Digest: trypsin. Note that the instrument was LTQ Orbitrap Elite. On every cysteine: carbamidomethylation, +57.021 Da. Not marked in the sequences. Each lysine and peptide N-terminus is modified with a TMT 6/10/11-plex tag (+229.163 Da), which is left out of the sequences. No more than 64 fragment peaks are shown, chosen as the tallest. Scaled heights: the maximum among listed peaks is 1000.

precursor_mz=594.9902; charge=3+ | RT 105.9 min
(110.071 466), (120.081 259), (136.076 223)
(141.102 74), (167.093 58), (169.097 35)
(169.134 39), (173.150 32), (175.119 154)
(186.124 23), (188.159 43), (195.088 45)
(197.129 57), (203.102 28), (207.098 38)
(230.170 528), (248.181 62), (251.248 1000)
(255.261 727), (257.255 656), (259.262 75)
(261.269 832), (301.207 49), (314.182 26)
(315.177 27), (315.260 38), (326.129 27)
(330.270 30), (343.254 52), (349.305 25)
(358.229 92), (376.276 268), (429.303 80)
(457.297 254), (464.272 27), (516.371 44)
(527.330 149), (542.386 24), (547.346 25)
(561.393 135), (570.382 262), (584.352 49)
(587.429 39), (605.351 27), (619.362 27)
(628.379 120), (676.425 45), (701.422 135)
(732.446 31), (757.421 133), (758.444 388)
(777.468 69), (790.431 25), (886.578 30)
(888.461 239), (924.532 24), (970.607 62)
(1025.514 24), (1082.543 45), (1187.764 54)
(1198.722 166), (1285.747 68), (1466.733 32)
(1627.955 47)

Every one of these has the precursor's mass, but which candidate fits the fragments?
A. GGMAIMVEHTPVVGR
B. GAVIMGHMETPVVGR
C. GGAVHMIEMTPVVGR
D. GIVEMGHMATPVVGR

Selected: B, GAVIMGHMETPVVGR. Matches among the b and y ions: 4 for A, 12 for B, 4 for C and 3 for D.

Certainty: 0.98
Labelled peaks: y1 = 175.119, y5 = 527.330, y6 = 628.379, y7 = 757.421, y8 = 888.461, y9 = 1025.514, y10 = 1082.543, b2 = 358.229, b3 = 457.297, b4 = 570.382, b5 = 701.422, b6 = 758.444, y3-17 = 314.182, a3 = 429.303, a4 = 542.386, internal MGH = 326.129, imm H = 110.071, intact tag = 230.170